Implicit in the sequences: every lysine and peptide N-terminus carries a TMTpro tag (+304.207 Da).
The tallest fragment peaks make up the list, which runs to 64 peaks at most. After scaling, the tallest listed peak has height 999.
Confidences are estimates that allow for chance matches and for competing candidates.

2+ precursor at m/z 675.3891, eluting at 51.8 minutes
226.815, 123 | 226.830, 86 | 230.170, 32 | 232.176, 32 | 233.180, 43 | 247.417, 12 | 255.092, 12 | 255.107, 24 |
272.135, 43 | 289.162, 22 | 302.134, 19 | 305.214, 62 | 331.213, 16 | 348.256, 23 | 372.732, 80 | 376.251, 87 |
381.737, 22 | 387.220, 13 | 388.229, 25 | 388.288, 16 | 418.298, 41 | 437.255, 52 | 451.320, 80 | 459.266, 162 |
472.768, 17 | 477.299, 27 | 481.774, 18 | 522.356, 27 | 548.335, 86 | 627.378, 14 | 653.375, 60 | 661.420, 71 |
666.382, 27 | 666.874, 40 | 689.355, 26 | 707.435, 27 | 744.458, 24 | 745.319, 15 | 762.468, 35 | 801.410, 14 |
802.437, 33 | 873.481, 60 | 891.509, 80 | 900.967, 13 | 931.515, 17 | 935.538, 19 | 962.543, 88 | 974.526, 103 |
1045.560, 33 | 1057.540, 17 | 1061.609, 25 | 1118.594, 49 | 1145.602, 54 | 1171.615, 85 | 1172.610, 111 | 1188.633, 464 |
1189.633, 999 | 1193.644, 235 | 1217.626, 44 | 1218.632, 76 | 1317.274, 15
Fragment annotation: 289.162: y(2) +NR, 388.229: y(3) +V, 459.266: y(4) +A, 689.355: y(6) +TE, 802.437: y(7) +L, 873.481: y(8) +A, 974.526: y(9) +T, 376.251: b(1) +A, 477.299: b(2) +T, 548.335: b(3) +A, 661.420: b(4) +L, 762.468: b(5) +T, 891.509: b(6) +E, 962.543: b(7) +A, 1061.609: b(8) +V, 272.135: y(2)-17, 744.458: b(5)-18, 348.256: a(1), 666.382: prec-18(2+), 666.874: prec-17(2+), 302.134: TEA internal, 387.220: TALT internal, 305.214: cleaved tag
Peptide candidates:
1. ATALTEAVNR | 0.99
Molecular formula: C51[13C]7H101N15[15N]2O19; Monoisotopic mass: 1348.7635 Da; Precursor mass error: +0.1 ppm; Matched intensity: 28%; Cleavages seen: 8 of 9; Neutral mass: 1348.764 Da; Order not shown by the fragments: N9-R10

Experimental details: Protein cleavage by trypsin. Spectra were acquired on Orbitrap Fusion Lumos.